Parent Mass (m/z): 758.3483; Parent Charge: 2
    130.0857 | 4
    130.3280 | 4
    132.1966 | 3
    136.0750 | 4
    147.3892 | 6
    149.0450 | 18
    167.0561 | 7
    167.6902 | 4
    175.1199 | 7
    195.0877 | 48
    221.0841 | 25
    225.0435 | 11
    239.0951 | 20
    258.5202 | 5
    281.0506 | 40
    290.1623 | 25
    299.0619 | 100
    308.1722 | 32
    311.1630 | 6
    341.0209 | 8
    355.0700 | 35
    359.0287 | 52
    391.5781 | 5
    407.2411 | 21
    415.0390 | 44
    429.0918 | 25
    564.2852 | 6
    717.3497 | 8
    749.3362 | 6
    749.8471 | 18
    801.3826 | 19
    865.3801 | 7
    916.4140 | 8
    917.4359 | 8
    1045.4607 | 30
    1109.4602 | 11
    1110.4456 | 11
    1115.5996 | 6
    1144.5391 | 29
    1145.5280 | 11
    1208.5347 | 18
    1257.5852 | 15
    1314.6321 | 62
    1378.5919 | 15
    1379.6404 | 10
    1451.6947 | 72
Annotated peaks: {"175.1199": "y1", "564.2852": "y4", "865.3801": "y6", "1109.4602": "y8", "1208.5347": "y9", "195.0877": "b2", "308.1722": "b3", "407.2411": "b4", "916.4140": "y7-CH4SO", "1045.4607": "y8-CH4SO", "1314.6321": "y11-CH4SO", "290.1623": "b3-H2O", "749.3362": "prec-H2O++", "749.8471": "prec-NH3++"}
Leading candidate: HGLVEDWDLM(ox)ER
Estimated confidence: 99%
PTMs: oxidation on M10 | Monoisotopic mass: 1514.6824 Da | Precursor mass error: -0.2 ppm | Share of listed intensity explained: 32% | Bond coverage: 6 of 11 | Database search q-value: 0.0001 | Stretches of unproven order: H1-G2, E5-D6, W7-D8, L9-E11

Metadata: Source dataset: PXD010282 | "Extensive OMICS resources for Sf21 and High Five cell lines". The study's record names Spodoptera frugiperda and Trichoplusia ni. enzyme=trypsin. The software merged each recognised isotope cluster into one peak at charge 1.